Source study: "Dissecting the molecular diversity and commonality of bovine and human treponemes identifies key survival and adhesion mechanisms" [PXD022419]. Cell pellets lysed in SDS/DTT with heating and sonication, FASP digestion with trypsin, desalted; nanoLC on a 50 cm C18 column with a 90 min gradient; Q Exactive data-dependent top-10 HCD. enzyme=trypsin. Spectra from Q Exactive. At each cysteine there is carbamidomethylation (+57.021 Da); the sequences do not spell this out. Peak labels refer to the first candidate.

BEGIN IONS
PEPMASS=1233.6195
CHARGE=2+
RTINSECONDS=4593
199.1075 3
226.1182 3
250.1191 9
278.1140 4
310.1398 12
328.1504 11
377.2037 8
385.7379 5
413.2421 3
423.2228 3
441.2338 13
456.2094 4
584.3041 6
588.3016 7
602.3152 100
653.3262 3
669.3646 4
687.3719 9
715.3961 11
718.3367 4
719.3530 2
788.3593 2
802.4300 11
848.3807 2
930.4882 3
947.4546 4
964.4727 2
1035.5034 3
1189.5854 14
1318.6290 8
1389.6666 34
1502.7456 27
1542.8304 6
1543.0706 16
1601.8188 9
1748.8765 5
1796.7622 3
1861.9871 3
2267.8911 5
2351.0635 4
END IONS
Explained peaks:
- 199.1075: int. PT
- 226.1182: int. PQ
- 250.1191: a2
- 278.1140: b2
- 310.1398: int. PTE-H2O
- 328.1504: int. PTE
- 377.2037: y3
- 413.2421: int. VIAE
- 441.2338: int. PTEL
- 456.2094: int. PQTE
- 584.3041: y5-H2O
- 588.3016: int. PTELF
- 602.3152: y5
- 687.3719: int. PTELFV
- 715.3961: y6
- 718.3367: b6
- 802.4300: y7
- 848.3807: b7-NH3
- 930.4882: y8
- 947.4546: b8-NH3
- 964.4727: b8
- 1189.5854: y10
- 1318.6290: y11
- 1389.6666: y12
- 1502.7456: y13
- 1601.8188: y14
- 1748.8765: y15
- 1861.9871: y16
Candidate peptides: {"NYPTELFVIAEMQQSLPQTEK": "firm, 99%"}
Calculated monoisotopic mass: 2465.2148 Da
Cleavages seen: 13 of 20
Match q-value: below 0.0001
Precursor neutral mass: 2465.224 Da